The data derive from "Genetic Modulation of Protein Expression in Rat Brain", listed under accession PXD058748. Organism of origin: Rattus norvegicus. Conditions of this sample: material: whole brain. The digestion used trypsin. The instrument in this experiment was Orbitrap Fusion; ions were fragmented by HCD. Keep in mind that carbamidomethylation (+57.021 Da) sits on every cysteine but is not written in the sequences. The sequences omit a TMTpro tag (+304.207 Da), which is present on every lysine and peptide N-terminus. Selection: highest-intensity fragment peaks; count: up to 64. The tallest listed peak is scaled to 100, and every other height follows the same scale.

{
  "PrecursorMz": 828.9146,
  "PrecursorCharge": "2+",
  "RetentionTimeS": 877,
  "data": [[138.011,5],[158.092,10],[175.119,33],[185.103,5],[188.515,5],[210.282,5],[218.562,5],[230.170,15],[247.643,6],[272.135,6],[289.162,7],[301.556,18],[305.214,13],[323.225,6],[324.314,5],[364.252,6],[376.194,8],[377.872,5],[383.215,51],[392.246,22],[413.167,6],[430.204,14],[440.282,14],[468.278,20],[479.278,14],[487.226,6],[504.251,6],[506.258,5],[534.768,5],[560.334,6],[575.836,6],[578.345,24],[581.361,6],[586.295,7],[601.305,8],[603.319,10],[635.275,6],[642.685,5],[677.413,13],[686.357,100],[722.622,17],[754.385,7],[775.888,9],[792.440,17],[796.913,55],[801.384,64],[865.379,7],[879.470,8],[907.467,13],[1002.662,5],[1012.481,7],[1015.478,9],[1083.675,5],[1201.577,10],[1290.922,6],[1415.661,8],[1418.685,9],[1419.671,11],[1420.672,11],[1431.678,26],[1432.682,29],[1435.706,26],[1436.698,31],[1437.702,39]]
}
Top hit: SSVVDDM[+15.9949]VQSNR
Match confidence: 99%
Mods: oxidation on M7
Molecular formula: C60[13C]7H114N18[15N]2O26S
Error: +2.2 ppm
Share of listed intensity explained: 50%
Bonds covered: 11 of 11
Source protein: Inositol-3-phosphate synthase 1 (Isyna1, Q6AYK3)
Position in protein: 357-368
Protein's organism: Rattus norvegicus
Observed mass: 1655.815 Da
Order taken from the database: none
Fragment matches:
158.092: y1-NH3
175.119: y1
272.135: y2-NH3
289.162: y2
305.214: cleaved tag
364.252: a1
376.194: y3
392.246: b1
479.278: b2
487.226: y4-NH3
504.251: y4
560.334: b3-H2O
578.345: b3
586.295: y5-NH3
603.319: y5
677.413: b4
686.357: y6-CH4SO
792.440: b5
796.913: precursor-CH4SO++
801.384: y7-CH4SO
865.379: y7
879.470: a6
907.467: b6
1015.478: y9-CH4SO
1201.577: y11-CH4SO